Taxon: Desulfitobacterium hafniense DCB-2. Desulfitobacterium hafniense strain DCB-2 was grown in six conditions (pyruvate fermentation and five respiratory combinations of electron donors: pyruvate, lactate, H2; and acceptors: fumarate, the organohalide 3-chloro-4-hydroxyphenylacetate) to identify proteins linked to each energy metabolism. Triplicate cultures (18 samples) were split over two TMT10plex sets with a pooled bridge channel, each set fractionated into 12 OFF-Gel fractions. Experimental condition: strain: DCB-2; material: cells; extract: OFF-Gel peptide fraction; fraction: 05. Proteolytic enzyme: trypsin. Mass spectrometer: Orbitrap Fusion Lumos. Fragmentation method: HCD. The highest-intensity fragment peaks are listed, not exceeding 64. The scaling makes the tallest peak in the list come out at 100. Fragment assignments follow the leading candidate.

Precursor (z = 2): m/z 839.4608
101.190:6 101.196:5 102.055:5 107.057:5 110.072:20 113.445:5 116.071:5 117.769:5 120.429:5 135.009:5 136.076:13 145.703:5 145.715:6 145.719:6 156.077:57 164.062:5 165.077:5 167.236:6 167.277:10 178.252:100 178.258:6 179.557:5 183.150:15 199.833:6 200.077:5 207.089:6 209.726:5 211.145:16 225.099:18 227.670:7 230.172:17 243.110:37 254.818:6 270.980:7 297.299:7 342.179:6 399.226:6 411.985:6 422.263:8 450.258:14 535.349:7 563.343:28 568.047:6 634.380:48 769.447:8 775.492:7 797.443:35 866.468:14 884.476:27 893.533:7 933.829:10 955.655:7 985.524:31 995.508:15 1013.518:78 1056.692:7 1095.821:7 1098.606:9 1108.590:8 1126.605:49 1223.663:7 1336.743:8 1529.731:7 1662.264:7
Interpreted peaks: y1 at 156.08; y2 at 243.11; y3 at 342.18; b2 at 450.26; b3 at 563.34; b4 at 634.38; b5 at 797.44; b6 at 884.48; b7 at 1013.52; b8 at 1126.61; b9 at 1223.66; b10 at 1336.74; y2-H2O at 225.10; b6-H2O at 866.47; b7-H2O at 995.51; b8-H2O at 1108.59; a2 at 422.26; a3 at 535.35; a5 at 769.45; a7 at 985.52; a8 at 1098.61; internal LP-CO at 183.15; internal LP at 211.15; Imm-E at 102.06; Imm-H at 110.07; Imm-Y at 136.08; tag ion at 230.17
Peptide call: [+229.1629]-GYLAYSELPLVSH, probability 0.99
Modified residues: a TMT 6/10/11-plex tag on the N-terminus; Molecular formula: C76[13C]4H121N16[15N]O22; Calculated monoisotopic mass: 1676.8977 Da; Precursor error: +5.6 ppm; Bonds covered: 11 of 12; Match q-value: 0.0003; Protein match: Glyceraldehyde-3-phosphate dehydrogenase (Dhaf_2756, B8FWG9); Residues: 272-284; Observed mass: 1676.907 Da; Residues the ladder does not order: G1-Y2